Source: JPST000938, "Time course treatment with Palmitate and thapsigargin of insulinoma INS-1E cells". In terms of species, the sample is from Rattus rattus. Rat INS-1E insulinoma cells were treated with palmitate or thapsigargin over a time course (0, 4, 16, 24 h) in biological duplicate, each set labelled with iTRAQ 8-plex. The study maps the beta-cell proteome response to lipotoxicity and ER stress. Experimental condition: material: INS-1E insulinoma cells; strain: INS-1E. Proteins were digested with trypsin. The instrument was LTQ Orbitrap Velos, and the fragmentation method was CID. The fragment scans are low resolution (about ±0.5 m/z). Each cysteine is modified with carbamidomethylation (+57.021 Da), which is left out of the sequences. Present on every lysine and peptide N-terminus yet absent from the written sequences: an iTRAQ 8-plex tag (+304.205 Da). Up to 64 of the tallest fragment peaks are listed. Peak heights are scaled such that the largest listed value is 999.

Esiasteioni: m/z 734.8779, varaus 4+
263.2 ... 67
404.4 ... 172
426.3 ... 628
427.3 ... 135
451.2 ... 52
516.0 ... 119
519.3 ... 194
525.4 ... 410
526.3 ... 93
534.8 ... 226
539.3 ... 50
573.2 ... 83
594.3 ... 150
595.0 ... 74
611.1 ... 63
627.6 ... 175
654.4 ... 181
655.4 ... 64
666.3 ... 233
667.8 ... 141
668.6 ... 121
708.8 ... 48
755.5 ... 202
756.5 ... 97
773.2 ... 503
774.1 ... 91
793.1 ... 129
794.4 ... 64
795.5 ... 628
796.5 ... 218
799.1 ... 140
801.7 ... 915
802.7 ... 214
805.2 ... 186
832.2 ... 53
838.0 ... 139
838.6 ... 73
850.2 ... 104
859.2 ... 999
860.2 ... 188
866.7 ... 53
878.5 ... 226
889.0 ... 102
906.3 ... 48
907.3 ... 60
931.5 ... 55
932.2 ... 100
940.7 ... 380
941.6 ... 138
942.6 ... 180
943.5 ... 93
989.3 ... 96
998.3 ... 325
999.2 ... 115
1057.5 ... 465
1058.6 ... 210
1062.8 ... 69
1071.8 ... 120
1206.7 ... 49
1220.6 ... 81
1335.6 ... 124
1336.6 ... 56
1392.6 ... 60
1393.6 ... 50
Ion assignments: {"859.2": "y13^2", "801.7": "y12^2", "426.3": "y4", "795.5": "b4", "773.2": "y11^2", "1057.5": "b6", "525.4": "y5", "940.7": "y14^2", "998.3": "y15^2", "534.8": "y12^3", "796.5": "b4+i", "1058.6": "b6+i", "755.5": "y7", "519.3": "b2", "654.4": "y6", "942.6": "b5", "627.6": "y14^3", "404.4": "b1", "594.3": "y8^2", "427.3": "y4+i", "1335.6": "b8", "1071.8": "y16^2", "516.0": "y11^3", "850.2": "y13-H2O^2", "756.5": "y7+i", "989.3": "y15-H2O^2", "526.3": "y5+i", "943.5": "b5+i", "573.2": "y13^3", "1220.6": "b7", "263.2": "y5^2", "655.4": "y6+i", "1392.6": "b9", "1336.6": "b8+i", "931.5": "y14-H2O^2", "1393.6": "b9+i", "1206.7": "b15^2"}
Leading candidate: VDFEFDYDGPLM(ox)KTEVPGPR
Certainty: confident
PTMs: oxidation on M12
Chemical formula: C119[13C]14H202N30[15N]2O40S
Calculated monoisotopic mass: 2935.4887 Da
Precursor mass error: -2.1 ppm
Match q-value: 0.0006
Observed mass: 2935.482 Da